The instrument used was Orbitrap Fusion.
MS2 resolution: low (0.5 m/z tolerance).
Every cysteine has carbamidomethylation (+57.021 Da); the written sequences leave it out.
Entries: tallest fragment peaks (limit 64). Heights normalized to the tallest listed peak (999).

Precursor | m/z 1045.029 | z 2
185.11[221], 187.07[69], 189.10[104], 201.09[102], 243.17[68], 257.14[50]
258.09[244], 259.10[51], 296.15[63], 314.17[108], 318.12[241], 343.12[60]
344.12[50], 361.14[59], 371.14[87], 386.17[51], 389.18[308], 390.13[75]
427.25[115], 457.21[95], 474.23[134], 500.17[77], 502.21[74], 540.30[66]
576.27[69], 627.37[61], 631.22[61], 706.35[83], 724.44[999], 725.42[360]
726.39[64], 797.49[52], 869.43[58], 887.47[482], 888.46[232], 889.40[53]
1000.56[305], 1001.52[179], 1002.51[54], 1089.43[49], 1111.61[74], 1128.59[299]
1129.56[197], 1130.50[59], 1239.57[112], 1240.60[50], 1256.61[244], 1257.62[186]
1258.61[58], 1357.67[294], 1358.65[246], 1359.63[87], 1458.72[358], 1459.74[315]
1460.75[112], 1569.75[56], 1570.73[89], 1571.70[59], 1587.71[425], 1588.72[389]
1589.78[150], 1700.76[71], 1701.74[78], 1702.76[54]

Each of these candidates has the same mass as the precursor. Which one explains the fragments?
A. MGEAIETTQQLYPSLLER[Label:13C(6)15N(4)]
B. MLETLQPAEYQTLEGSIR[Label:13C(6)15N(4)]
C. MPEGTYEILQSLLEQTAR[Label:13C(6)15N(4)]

A
Matching the b and y ions to the spectrum gives 20 for A, 1 for B and 2 for C.

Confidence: confident
Peak labels: [(724.44, "y6+"), (887.47, "y7+"), (1587.71, "y13+"), (1588.72, "y13+ M+1"), (725.42, "y6+ M+1"), (1458.72, "y12+"), (1459.74, "y12+ M+1"), (389.18, "b4+"), (1000.56, "y8+"), (1128.59, "y9+"), (1357.67, "y11+"), (1358.65, "y11+ M+1"), (1256.61, "y10+"), (318.12, "b3+"), (888.46, "y7+ M+1"), (185.11, "y1+"), (1129.56, "y9+ M+1"), (1257.62, "y10+ M+1"), (1001.52, "y8+ M+1"), (474.23, "a5+"), (427.25, "y3+"), (1239.57, "y10-NH3+"), (314.17, "y2+"), (189.10, "b2+"), (1570.73, "y13-NH3+"), (371.14, "b4-H2O+"), (706.35, "y6-H2O+"), (1701.74, "y14+ M+1"), (390.13, "b4+ M+1"), (1111.61, "y9-NH3+"), (502.21, "b5+"), (1700.76, "y14+"), (540.30, "y4+"), (296.15, "y2-H2O+"), (627.37, "y5+"), (631.22, "b6+"), (1571.70, "y13-NH3+ M+1"), (361.14, "a4+"), (869.43, "y7-H2O+"), (1569.75, "y13-H2O+"), (1240.60, "y10-NH3+ M+1"), (1089.43, "b10+")]